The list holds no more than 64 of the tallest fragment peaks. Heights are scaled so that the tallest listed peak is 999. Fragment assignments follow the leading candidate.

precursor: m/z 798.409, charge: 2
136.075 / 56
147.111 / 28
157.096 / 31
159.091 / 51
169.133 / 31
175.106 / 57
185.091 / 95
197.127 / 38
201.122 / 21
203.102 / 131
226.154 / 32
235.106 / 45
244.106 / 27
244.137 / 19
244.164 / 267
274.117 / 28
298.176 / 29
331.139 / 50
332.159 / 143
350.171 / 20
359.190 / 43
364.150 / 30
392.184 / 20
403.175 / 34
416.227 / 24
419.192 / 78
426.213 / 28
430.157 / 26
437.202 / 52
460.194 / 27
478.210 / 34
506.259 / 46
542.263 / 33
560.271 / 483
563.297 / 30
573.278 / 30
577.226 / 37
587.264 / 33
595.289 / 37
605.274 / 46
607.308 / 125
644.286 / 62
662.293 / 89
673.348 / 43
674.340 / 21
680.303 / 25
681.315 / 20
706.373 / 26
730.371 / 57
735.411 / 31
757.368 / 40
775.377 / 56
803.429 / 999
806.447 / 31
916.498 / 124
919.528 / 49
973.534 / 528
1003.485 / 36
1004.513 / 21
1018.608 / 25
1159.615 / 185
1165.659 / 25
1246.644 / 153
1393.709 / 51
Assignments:
* 147.111 = y1
* 159.091 = immonium W
* 169.133 = internal PV-28
* 175.106 = a2
* 185.091 = b2-18
* 197.127 = internal PV
* 201.122 = internal VT
* 203.102 = b2
* 226.154 = y2-18
* 235.106 = internal FS
* 244.106 = internal WG
* 244.164 = y2
* 274.117 = internal SW
* 298.176 = internal PVT
* 331.139 = internal SWG
* 332.159 = b3-18
* 350.171 = b3
* 359.190 = y3
* 364.150 = internal TFD
* 419.192 = b4-18
* 437.202 = b4
* 478.210 = internal FSWG
* 506.259 = y4
* 560.271 = internal PVTFD
* 605.274 = b5-18
* 607.308 = y5
* 662.293 = b6-18
* 680.303 = b6
* 706.373 = y6
* 775.377 = b7-18
* 803.429 = y7
* 973.534 = y9
* 1159.615 = y10
* 1246.644 = y11
* 1393.709 = y12
Best hit: TTFSWGIPVTFDPK [near certain]
PTMs: none | Molecular formula: C77H110N16O21 | Calculated mass: 1594.8031 Da | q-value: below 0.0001 | Residues whose order the peaks leave open: none

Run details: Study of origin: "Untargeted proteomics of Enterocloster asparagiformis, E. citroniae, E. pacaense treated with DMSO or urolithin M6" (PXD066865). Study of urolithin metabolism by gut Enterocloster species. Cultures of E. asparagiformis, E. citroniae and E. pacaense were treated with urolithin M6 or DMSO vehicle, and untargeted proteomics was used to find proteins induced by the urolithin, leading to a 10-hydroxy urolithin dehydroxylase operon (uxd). Experimental condition: material: cell lysate; treatment: vehicle (DMSO); time: 4 h. Proteins were cut into peptides with trypsin. Instrument of acquisition: Orbitrap Fusion.